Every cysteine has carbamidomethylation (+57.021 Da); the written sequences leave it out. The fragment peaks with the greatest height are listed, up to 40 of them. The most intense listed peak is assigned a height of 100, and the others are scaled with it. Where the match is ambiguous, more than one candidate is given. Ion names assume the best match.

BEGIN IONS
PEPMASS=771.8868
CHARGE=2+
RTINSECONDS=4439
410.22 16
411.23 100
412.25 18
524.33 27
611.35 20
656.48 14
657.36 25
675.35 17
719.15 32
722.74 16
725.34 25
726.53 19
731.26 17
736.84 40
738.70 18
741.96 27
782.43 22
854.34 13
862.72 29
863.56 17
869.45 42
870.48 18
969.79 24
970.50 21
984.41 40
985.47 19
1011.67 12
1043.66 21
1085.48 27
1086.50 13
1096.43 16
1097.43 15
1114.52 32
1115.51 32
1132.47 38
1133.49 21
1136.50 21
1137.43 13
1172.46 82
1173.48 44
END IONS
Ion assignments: 411.23 = y(3), 524.33 = y(4), 611.35 = y(5), 725.34 = y(6), 782.43 = y(7), 869.45 = y(8), 984.41 = y(9), 1085.48 = y(10), 1172.46 = y(11), 1132.47 = b(12), 1114.52 = b(12)-H2O, 1115.51 = b(12)-NH3, 412.25 = y(3) iso1, 870.48 = y(8) iso1, 985.47 = y(9) iso1, 1086.50 = y(10) iso1, 1133.49 = b(12) iso1, 1173.48 = y(11) iso1
ID: GSLISTDSGNSLPER[+10.0083]
Match probability: 99%
Alternatives: -
Chemical formula: C56[13C]6H105N15[15N]4O26 | Matched intensity: 58% | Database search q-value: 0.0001 | Organism: Homo sapiens | Neutral mass: 1541.759 Da | Stretches of unproven order: G1-I4, P13-R15

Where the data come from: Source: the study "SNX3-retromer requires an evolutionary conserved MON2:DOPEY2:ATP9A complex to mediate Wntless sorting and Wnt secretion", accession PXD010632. Taxon: Homo sapiens. The study identifies interaction partners of the retromer-associated sorting nexin SNX3 in human cells to understand how SNX3-retromer sorts the Wnt chaperone Wntless. GFP, GFP-SNX3 and GFP-SNX12 expressing RPE-1 cells were SILAC-labelled, immunoisolated with GFP traps, pooled and analysed together in one multiplexed LC-MS/MS dataset. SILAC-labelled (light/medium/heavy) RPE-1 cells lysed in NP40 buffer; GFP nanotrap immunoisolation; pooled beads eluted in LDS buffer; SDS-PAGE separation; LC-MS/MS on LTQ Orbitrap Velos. Sample conditions: strain: RPE-1; material: cell lysate; extract: GFP nanotrap immunoprecipitation; silac channels: GFP (light), GFP-SNX3 (medium), GFP-SNX12 (heavy). Digestion was done with trypsin. These are CID spectra acquired on LTQ Orbitrap Velos. Fragment m/z values are accurate only to about 0.5.